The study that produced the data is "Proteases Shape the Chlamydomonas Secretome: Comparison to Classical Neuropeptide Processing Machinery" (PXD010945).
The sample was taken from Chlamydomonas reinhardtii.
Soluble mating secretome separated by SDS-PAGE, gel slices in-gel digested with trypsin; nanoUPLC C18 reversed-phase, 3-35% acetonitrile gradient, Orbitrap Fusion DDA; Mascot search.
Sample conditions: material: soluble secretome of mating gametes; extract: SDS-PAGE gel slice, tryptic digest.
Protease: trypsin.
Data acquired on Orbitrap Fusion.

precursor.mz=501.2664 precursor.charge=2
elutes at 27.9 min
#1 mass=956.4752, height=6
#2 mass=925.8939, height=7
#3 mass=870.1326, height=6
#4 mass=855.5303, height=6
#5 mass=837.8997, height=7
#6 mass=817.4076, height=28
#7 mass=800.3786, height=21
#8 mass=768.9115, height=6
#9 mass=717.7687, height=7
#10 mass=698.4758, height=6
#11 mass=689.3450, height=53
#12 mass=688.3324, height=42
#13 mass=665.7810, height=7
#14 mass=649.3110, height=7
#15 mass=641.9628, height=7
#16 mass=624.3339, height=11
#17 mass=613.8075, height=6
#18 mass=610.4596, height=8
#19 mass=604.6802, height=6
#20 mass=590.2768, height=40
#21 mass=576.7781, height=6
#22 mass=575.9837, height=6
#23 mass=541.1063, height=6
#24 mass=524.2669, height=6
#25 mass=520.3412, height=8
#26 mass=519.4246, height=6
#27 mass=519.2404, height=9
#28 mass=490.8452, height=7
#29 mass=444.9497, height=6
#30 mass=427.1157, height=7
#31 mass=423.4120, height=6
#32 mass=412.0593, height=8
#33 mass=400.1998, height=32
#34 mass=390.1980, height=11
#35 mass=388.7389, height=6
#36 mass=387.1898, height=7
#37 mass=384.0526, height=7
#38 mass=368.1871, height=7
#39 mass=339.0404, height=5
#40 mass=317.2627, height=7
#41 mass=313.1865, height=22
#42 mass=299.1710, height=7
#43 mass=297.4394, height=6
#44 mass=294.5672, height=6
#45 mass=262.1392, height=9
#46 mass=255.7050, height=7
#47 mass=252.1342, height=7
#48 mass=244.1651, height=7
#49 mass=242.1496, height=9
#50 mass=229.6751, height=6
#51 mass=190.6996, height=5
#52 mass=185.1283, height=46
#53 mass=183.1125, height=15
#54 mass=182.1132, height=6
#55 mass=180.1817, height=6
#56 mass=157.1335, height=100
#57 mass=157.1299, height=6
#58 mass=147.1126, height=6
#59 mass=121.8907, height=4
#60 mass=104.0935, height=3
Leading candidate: ALQVAEQDK
Probability correct: 99%
Alternative assignments: -
Formula: C42H72N12O16
Calculated mass: 1000.5189 Da
Explained intensity: 54%
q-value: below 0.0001
From protein: Galactokinase (CHLRE_17g732300v5, A0A2K3CR25)
Fragment annotation:
147.1126,y1
157.1335,a2
185.1283,b2
242.1496,internal LQ
262.1392,y2
299.1710,internal QVA
313.1865,b3
390.1980,y3
400.1998,y7-H2O^2
519.2404,y4
590.2768,y5
689.3450,y6
800.3786,y7-NH3
817.4076,y7